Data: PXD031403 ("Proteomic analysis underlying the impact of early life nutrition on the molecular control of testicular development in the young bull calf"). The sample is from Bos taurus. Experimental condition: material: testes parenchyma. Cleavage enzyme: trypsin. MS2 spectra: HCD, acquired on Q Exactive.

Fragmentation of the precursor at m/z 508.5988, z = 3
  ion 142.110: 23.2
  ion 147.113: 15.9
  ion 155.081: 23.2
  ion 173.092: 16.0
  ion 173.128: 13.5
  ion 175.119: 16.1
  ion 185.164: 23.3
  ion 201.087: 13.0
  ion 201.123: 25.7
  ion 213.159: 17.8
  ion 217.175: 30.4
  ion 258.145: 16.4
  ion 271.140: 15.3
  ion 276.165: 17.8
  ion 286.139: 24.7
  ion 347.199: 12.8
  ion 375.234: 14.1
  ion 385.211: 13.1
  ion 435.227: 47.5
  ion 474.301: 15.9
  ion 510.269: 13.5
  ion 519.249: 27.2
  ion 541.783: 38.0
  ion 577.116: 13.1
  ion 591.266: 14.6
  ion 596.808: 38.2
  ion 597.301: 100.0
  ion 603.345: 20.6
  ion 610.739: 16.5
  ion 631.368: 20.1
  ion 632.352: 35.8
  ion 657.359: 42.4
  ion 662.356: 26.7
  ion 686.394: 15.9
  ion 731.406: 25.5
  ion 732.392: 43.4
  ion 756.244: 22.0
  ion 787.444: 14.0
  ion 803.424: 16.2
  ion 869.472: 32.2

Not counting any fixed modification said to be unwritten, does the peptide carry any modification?
None to report.

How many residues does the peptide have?
13 residues.

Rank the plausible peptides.
EALQNVHEEVSLR [99%]

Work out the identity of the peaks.
y1+ at 175.119; y3+ at 375.234; y4+ at 474.301; y5+ at 603.345; y6+ at 732.392; y7++ at 435.227; y9++ at 541.783; y11++ at 662.356; b2+ at 201.087; y10-H2O++ at 596.808; y10-NH3++ at 597.301; a2+ at 173.092; internal SL-CO at 173.128; internal SL at 201.123